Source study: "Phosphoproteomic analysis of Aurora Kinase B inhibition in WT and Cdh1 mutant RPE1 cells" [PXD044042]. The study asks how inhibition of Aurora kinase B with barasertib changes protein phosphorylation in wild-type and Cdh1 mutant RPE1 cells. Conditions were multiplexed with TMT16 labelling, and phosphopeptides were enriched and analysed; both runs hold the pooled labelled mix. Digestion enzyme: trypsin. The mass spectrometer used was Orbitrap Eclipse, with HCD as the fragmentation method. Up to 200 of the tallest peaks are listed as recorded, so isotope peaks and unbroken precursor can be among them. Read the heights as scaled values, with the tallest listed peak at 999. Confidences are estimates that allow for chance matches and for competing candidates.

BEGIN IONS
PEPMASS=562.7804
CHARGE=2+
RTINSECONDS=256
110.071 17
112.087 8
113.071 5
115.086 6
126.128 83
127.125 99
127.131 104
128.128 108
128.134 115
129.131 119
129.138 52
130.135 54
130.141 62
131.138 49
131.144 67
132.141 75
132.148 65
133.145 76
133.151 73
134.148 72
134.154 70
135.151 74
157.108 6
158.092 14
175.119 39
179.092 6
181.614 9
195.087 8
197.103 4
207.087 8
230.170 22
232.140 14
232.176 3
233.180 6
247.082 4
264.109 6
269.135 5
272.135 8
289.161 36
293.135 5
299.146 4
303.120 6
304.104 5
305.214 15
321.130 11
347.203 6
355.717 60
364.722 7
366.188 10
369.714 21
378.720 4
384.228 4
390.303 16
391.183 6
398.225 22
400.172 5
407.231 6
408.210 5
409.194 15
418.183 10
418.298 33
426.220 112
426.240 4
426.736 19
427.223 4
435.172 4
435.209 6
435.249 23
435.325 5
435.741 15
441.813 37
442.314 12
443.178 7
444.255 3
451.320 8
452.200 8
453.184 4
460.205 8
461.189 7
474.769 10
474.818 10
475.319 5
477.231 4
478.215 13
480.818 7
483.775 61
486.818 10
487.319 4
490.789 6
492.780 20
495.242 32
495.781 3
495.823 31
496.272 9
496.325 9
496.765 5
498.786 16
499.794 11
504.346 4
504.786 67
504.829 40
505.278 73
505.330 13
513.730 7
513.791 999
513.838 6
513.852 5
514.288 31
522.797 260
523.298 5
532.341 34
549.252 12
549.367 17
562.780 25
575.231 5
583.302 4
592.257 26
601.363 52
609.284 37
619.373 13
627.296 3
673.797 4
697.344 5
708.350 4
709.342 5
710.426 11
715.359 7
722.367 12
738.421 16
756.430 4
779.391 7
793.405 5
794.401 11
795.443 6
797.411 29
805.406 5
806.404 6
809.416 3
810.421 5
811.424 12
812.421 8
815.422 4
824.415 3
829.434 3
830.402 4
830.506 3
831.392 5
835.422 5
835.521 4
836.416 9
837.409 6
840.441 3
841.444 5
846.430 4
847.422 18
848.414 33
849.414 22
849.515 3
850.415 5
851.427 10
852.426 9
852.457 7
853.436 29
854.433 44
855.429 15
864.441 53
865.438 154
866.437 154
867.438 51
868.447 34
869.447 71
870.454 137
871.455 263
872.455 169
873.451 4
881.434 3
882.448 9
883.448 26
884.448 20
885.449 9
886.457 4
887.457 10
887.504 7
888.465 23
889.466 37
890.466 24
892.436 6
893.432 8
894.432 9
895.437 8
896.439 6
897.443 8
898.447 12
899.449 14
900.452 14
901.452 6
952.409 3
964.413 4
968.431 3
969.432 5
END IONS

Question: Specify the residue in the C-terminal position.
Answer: Residue: arginine (R).

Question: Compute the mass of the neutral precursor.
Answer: 1123.546 Da, where the mass equals 2 times (m/z − 1.00728).

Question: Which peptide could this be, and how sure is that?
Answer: {"[TMTpro]-LNS[Phospho]HGGR": "99%"}

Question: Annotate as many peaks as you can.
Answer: 175.12 [y1 +R] | 232.14 [y2 +G] | 289.16 [y3 +G] | 426.22 [y4 +H] | 418.30 [b1 +[TMTpro]-L] | 532.34 [b2 +N] | 157.11 [y1-H2O] | 158.09 [y1-NH3] | 272.14 [y3-NH3] | 408.21 [y4-H2O] | 409.19 [y4-NH3] | 495.24 [y5-H3PO4] | 609.28 [y6-H3PO4] | 601.36 [b3-H3PO4] | 738.42 [b4-H3PO4] | 369.71 [b4-H3PO4++] | 795.44 [b5-H3PO4] | 398.23 [b5-H3PO4++] | 852.46 [b6-H3PO4] | 426.74 [b6-H3PO4++] | 390.30 [a1] | 504.35 [a2] | 513.79 [p-H3PO4++] | 562.78 [p++] | 195.09 [int(HG)] | 110.07 [imm H] | 112.09 [imm R-NH3] | 305.21 [cleaved tag] | 126.13 [reporter ion] | 127.13 [reporter ion] | 127.13 [reporter ion] | 128.13 [reporter ion] | 128.13 [reporter ion] | 129.13 [reporter ion] | 129.14 [reporter ion] | 130.14 [reporter ion] | 130.14 [reporter ion] | 131.14 [reporter ion] | 131.14 [reporter ion] | 132.14 [reporter ion] | 132.15 [reporter ion] | 133.15 [reporter ion] | 133.15 [reporter ion] | 134.15 [reporter ion] | 134.15 [reporter ion] | 135.15 [reporter ion] | 427.22 [y4 iso1] | 514.29 [p-H3PO4++ iso1]

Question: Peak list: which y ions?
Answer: y1, y2, y3 and y4.

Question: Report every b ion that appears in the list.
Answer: b1 and b2.